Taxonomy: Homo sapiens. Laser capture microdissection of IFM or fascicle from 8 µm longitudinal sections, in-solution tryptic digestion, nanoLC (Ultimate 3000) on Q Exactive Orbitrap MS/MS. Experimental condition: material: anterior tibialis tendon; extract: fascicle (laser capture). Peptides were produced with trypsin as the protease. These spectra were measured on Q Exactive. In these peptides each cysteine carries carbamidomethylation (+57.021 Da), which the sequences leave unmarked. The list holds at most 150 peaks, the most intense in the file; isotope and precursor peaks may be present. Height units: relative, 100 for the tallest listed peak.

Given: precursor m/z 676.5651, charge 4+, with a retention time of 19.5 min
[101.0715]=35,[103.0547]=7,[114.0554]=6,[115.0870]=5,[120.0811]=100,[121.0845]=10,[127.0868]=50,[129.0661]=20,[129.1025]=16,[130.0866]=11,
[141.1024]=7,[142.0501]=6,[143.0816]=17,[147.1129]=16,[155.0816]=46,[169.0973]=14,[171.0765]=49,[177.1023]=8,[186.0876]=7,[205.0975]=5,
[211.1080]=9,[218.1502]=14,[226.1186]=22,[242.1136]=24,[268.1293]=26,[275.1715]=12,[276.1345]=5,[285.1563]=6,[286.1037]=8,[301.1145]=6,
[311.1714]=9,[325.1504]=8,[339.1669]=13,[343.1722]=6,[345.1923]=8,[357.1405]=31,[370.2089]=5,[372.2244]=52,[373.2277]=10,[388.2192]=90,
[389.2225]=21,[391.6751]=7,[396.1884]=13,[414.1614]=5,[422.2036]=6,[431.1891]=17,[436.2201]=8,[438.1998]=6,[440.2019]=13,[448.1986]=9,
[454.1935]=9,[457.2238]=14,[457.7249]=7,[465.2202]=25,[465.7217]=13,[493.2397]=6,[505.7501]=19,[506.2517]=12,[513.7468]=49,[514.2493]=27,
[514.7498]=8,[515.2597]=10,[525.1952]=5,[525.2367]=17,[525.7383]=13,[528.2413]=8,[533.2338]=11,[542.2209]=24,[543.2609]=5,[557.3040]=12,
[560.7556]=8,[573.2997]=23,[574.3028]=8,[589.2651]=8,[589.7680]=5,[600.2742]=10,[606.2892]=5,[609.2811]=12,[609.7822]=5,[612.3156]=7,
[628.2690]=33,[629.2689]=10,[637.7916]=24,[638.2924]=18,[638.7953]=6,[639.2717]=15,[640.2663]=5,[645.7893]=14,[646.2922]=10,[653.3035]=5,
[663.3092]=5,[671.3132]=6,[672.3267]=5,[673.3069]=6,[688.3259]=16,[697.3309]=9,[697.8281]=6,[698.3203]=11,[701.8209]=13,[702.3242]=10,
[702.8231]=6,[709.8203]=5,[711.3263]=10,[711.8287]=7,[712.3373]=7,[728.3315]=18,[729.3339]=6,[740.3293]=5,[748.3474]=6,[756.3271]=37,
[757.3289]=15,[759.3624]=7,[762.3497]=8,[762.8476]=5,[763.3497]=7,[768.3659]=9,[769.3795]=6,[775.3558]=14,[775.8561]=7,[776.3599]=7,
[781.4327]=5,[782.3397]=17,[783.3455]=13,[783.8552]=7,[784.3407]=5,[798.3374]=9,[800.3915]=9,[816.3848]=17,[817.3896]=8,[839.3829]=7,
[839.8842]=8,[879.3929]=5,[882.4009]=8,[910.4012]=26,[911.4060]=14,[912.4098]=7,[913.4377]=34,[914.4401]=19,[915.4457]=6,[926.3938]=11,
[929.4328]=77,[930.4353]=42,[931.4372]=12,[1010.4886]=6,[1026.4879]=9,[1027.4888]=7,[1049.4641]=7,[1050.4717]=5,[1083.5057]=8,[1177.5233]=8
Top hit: GAP[+15.9949]GDRGEPGPP[+15.9949]GPAGFAGPP[+15.9949]GADGQP[+15.9949]GAK (50%); or GAP[+15.9949]GDRGEP[+15.9949]GPPGPAGFAGPP[+15.9949]GADGQP[+15.9949]GAK (15%)
Same sequence; the site is what is uncertain.
Annotated peaks, taking the likeliest candidate:
m/z 101.0715: a2
m/z 120.0811: immonium F
m/z 121.0845: immonium F M+1
m/z 127.0868: internal PG-28
m/z 129.0661: b2
m/z 129.1025: y1-18
m/z 130.0866: y1-17
m/z 141.1024: internal PA-28
m/z 143.0816: internal P[+15.9949]G-28
m/z 147.1129: y1
m/z 155.0816: internal PG
m/z 169.0973: internal PA
m/z 171.0765: internal P[+15.9949]G
m/z 177.1023: internal GF-28
m/z 186.0876: internal GQ
m/z 205.0975: internal GF
m/z 211.1080: internal PP[+15.9949]
m/z 218.1502: y2
m/z 226.1186: internal GPA
m/z 242.1136: b3
m/z 268.1293: internal GPP[+15.9949]
m/z 275.1715: y3
m/z 276.1345: internal AGF
m/z 286.1037: internal P[+15.9949]GD
m/z 301.1145: internal DGQ
m/z 325.1504: internal GPP[+15.9949]G
m/z 339.1669: internal P[+15.9949]GPA
m/z 343.1722: internal RGE
m/z 357.1405: internal AP[+15.9949]GD
m/z 370.2089: y4-18
m/z 388.2192: y4
m/z 389.2225: y4 M+1
m/z 396.1884: internal P[+15.9949]GPAG
m/z 414.1614: b5
m/z 422.2036: internal PGPP[+15.9949]G
m/z 436.2201: internal PP[+15.9949]GPA
m/z 454.1935: internal PP[+15.9949]GAD
m/z 465.2202: y10(2+)
m/z 465.7217: y10(2+) M+1
m/z 493.2397: internal PP[+15.9949]GPAG
m/z 513.7468: y11(2+)
m/z 514.2493: y11(2+) M+1
m/z 514.7498: y11(2+) M+2
m/z 542.2209: internal P[+15.9949]GADGQ
m/z 560.7556: b12(2+)
m/z 573.2997: y6
m/z 574.3028: y6 M+1
m/z 589.2651: b13(2+)
m/z 589.7680: b13(2+) M+1
m/z 628.2690: internal P[+15.9949]GDRGE
m/z 629.2689: internal P[+15.9949]GDRGE M+1
m/z 637.7916: b14(2+)
m/z 638.2924: b14(2+) M+1
m/z 638.7953: b14(2+) M+2
m/z 671.3132: y15-17(2+)
m/z 673.3069: b15(2+)
m/z 688.3259: y7
m/z 701.8209: b16(2+)
m/z 702.3242: b16(2+) M+1
m/z 702.8231: b16(2+) M+2
m/z 728.3315: a8
m/z 729.3339: a8 M+1
m/z 756.3271: b8
m/z 757.3289: b8 M+1
m/z 759.3624: y8
m/z 775.3558: b17(2+)
m/z 775.8561: b17(2+) M+1
m/z 776.3599: b17(2+) M+2
m/z 816.3848: y9
m/z 817.3896: y9 M+1
m/z 839.3829: b19(2+)
m/z 839.8842: b19(2+) M+1
m/z 879.3929: b20-17(2+)
m/z 882.4009: a10
m/z 910.4012: b10
m/z 911.4060: b10 M+1
m/z 912.4098: b10 M+2
m/z 929.4328: y10
m/z 930.4353: y10 M+1
m/z 931.4372: y10 M+2
m/z 1026.4879: y11
m/z 1027.4888: y11 M+1
m/z 1083.5057: y12
m/z 1177.5233: b13